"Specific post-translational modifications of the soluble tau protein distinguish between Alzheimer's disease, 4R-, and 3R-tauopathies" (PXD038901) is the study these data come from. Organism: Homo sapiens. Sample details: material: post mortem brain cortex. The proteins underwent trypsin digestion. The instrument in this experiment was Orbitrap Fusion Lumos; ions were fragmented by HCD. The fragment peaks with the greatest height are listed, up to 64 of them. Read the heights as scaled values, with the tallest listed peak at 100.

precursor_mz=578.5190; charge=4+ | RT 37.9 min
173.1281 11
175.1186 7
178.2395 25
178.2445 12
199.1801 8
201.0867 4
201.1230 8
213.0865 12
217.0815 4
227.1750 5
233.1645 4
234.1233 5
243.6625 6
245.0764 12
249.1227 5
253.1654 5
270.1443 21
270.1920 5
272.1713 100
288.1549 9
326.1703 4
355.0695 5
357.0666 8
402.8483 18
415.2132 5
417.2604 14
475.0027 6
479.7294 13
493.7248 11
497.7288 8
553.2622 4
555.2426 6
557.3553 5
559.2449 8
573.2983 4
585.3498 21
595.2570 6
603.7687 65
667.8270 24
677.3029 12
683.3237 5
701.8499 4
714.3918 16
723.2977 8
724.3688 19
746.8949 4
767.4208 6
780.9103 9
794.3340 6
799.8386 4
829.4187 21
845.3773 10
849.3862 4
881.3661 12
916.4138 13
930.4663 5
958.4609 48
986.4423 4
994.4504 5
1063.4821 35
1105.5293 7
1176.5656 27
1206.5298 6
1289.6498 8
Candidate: LRFPAEDEFPDLSAHNNHMA
Assignment confidence: 99%
Other contenders: none
PTMs: none
Theoretical neutral mass: 2310.0488 Da
Intensity explained: 40%
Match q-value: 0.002
Protein: Creatine kinase B-type (CKB, P12277)
Precursor neutral mass: 2310.047 Da
Cleavage: one end was not made by the enzyme
Explained peaks:
- y11 2+, 603.7687
- b8, 958.4609
- b7, 829.4187
- b5, 585.3498
- y11 3+, 402.8483
- b6, 714.3918
- b3, 417.2604
- b8 2+, 479.7294
- y12 2+, 677.3029
- y8, 881.3661
- y9 2+, 497.7288
- y6, 723.2977
- b9, 1105.5293
- y11, 1206.5298
- y10 2+, 555.2426
- y7, 794.3340
- y11-NH3 2+, 595.2570
- a5, 557.3553
- b2-NH3, 253.1654
- a8, 930.4663
- b2, 270.1920
- b7 2+, 415.2132
- y9, 994.4504
- int. PDL, 326.1703